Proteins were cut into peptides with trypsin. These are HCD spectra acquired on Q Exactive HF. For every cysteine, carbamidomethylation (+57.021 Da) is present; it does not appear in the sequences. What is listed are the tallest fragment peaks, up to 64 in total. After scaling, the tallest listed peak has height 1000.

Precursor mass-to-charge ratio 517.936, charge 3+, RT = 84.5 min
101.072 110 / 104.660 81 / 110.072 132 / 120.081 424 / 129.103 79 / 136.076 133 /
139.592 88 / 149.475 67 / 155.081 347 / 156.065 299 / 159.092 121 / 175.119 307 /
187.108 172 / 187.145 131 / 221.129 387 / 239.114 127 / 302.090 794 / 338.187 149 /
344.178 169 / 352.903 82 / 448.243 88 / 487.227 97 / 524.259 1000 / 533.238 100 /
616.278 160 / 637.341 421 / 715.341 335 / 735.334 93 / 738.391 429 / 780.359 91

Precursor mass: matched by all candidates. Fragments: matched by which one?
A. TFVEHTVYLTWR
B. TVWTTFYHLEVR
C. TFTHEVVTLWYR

C. Matches (b and y ions) = 3 for A, 1 for B and 8 for C.

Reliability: 0.95
Peak identities:
ion	m/z
imm(H)	110.072
imm(F)	120.081
imm(Y)	136.076
imm(W)	159.092
y1	175.119
a2	221.129
int(TH)	239.114
y2	338.187
b4	487.227
y3	524.259
b5	616.278
y4	637.341
b6	715.341
y5	738.391